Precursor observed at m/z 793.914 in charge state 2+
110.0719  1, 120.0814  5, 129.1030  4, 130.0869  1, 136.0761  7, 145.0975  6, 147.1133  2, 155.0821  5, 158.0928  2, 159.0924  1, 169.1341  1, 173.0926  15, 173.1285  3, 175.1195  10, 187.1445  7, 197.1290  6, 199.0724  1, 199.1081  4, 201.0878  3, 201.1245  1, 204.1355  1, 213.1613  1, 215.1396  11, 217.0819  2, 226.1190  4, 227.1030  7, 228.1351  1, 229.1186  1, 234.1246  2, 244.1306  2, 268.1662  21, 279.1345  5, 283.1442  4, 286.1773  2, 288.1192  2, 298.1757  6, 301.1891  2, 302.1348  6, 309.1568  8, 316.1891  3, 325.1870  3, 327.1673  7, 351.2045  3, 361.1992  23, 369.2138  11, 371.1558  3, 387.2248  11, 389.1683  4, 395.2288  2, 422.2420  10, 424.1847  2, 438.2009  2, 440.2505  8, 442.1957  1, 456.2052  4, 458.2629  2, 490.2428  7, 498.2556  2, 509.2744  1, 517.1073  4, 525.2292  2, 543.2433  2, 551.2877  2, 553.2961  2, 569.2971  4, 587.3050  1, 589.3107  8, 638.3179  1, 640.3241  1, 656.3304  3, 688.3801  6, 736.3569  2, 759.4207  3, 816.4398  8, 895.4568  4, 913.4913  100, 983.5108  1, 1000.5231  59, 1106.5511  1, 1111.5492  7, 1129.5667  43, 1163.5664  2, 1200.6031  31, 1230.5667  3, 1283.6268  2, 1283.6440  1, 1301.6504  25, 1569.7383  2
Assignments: y1 (175.1195); y2 (361.1992); y3 (490.2428); y4 (589.3107); y5 (688.3801); y6 (759.4207); y7 (816.4398); y8 (913.4913); y9 (1000.5231); y10 (1129.5667); y11 (1200.6031); y12 (1301.6504); b2 (173.0926); b3 (286.1773); b4 (387.2248); b5 (458.2629); b6 (587.3050); y1-NH3 (158.0928); y10-H2O (1111.5492); y12-H2O (1283.6440); b2-H2O (155.0821); b3-H2O (268.1662); b4-H2O (369.2138); b5-H2O (440.2505); b6-H2O (569.2971); b7-H2O (656.3304); a2 (145.0975); int(TI-CO) (187.1445); int(TI-H2O) (197.1290); int(ES-H2O) (199.0724); int(AE) (201.0878); int(VE-CO) (201.1245); int(TI) (215.1396); int(ES) (217.0819); int(PGA) (226.1190); int(GAV) (228.1351); int(VE) (229.1186); int(AES) (288.1192); int(TIT-H2O) (298.1757); int(TAE) (302.1348); int(TIT) (316.1891); int(PGAV) (325.1870); int(ESPG) (371.1558); int(TAES) (389.1683); int(PGAVVE) (553.2961); imm(W) (159.0924)
Leading candidate: ATITAESPGAVVEWR (0.99)
Modified residues: none
Chemical formula: C70H111N19O23
Bonds covered: 13 of 14
Neutral mass: 1585.813 Da
Residues whose order the peaks leave open: A1-T2

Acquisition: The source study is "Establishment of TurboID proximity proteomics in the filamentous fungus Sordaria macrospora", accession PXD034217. Sample origin: Sordaria macrospora. Recorded for this sample: material: mycelium; medium: Sordaria Westergaard's medium with 50 nM biotin and 40 mg/L arginine; time: 4 days growth; treatment: biotin boost 10 µM, 30 min; extract: biotin affinity purification (Strep-Tactin). Digestion was done with trypsin. Tandem mass spectra were obtained on Q Exactive HF. Note that fragments of known charge are reported as if singly charged.